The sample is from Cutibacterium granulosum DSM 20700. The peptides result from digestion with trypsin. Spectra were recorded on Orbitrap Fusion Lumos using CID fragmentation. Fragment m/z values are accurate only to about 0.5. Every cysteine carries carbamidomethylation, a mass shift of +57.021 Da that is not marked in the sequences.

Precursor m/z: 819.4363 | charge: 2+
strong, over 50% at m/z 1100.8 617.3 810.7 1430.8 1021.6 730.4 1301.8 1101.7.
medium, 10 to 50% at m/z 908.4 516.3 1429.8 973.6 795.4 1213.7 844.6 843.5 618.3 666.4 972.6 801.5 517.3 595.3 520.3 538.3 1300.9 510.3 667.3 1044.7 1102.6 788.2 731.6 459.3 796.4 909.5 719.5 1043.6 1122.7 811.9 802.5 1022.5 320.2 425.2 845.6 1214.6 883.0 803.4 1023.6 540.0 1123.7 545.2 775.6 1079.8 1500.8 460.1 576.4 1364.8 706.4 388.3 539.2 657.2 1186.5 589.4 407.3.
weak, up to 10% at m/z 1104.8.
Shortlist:
- HAESLGAELITGANVR: 99%
Modified residues: none; Elemental formula: C69H116N22O24; Mass error: +2.9 ppm; Cleavages seen: 14 of 15; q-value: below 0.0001; Observed mass: 1636.858 Da; Order not fixed by the main ion series: V15-R16
Assigned peaks:
m/z 1100.8: y11
m/z 617.3: y6
m/z 810.7: p-H2O++
m/z 1021.6: b10
m/z 730.4: y7
m/z 1101.7: y11 iso1
m/z 908.4: b9
m/z 516.3: y5
m/z 1429.8: y14
m/z 795.4: b8
m/z 1213.7: y12
m/z 843.5: y8
m/z 618.3: y6 iso1
m/z 666.4: b7
m/z 972.6: y9
m/z 595.3: b6
m/z 520.3: b5-H2O
m/z 538.3: b5
m/z 1300.9: y13
m/z 510.3: a5
m/z 731.6: y7 iso1
m/z 459.3: y4
m/z 796.4: b8 iso1
m/z 909.5: b9 iso1
m/z 1043.6: y10
m/z 1122.7: b11
m/z 1022.5: b10 iso1
m/z 320.2: b3-H2O
m/z 425.2: b4
m/z 1214.6: y12 iso1
m/z 1123.7: b11 iso1
m/z 1500.8: y15
m/z 1364.8: b14
m/z 388.3: y3
m/z 539.2: b5 iso1
m/z 407.3: b4-H2O